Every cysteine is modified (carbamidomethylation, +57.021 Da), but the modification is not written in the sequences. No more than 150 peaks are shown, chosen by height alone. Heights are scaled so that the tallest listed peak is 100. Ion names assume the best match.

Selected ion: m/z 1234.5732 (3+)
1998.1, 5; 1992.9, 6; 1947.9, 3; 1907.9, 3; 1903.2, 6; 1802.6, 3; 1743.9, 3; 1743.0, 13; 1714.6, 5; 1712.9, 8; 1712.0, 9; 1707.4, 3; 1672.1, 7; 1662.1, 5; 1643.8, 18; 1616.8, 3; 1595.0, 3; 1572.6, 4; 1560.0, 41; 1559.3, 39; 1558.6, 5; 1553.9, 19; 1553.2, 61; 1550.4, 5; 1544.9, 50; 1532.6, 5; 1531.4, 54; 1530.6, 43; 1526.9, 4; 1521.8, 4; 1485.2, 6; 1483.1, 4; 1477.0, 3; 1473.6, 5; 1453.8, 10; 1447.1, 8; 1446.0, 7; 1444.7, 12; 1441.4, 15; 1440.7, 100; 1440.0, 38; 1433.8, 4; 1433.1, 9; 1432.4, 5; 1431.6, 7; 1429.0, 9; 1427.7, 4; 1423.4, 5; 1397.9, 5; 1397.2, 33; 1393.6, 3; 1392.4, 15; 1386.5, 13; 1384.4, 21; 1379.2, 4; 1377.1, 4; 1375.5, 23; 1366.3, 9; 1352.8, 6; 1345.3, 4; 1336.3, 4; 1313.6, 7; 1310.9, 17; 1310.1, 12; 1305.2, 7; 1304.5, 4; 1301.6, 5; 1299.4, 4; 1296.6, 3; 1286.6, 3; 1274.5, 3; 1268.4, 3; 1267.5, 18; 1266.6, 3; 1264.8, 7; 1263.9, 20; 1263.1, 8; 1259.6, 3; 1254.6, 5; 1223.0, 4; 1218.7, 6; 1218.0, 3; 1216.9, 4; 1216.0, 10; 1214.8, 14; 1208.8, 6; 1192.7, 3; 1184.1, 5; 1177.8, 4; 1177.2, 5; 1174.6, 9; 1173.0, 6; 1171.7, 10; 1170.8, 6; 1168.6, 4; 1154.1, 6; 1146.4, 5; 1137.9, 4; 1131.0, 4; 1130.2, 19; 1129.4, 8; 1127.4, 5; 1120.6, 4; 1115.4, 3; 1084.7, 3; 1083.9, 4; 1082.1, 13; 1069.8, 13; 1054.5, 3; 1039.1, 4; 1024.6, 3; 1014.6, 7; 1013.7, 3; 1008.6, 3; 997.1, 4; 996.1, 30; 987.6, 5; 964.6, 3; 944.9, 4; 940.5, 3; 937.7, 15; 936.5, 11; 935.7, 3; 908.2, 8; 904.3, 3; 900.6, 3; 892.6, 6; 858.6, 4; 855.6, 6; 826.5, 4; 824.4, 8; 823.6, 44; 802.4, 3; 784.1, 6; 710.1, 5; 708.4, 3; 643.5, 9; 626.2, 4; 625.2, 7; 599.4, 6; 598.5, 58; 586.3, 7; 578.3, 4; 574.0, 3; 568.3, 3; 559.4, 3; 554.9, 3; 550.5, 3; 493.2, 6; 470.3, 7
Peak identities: {"598.5": "y5+", "823.6": "y7+ +PQ", "936.5": "y8+ +L", "1170.8": "y10+ +SF", "996.1": "y18++", "1024.6": "y19++ +G", "1129.4": "y21++ +PP(ox)", "1214.8": "y23++ +P(ox)G", "1263.1": "y24++ +P", "1433.1": "y28++", "1530.6": "y30++ +PP", "586.3": "b7+", "643.5": "b8+ +G", "1274.5": "b15+", "1444.7": "b17+ +P(ox)G", "1992.9": "b23+", "1310.1": "b29++", "1440.0": "b31++ +FL", "1553.2": "b33++ +PQ", "599.4": "y5+ isotope", "824.4": "y7+ isotope"}
Best hit: TGDSGPAGPPGP(ox)P(ox)GPP(ox)GPP(ox)GPPSGGYDFSFLPQPPQEK, probability 0.20; or TGDSGPAGPP(ox)GPP(ox)GPP(ox)GP(ox)PGPPSGGYDFSFLPQPPQEK, probability 0.15
Localization is not certain.

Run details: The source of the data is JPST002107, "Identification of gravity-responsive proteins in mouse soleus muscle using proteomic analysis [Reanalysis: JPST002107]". Organism of origin: Mus musculus. The sample: strain: C57BL/6J; material: soleus muscle; treatment: hypergravity. The enzyme used for digestion was trypsin. The mass spectrometer was LTQ Orbitrap Elite. Fragment tolerance: 0.5 m/z.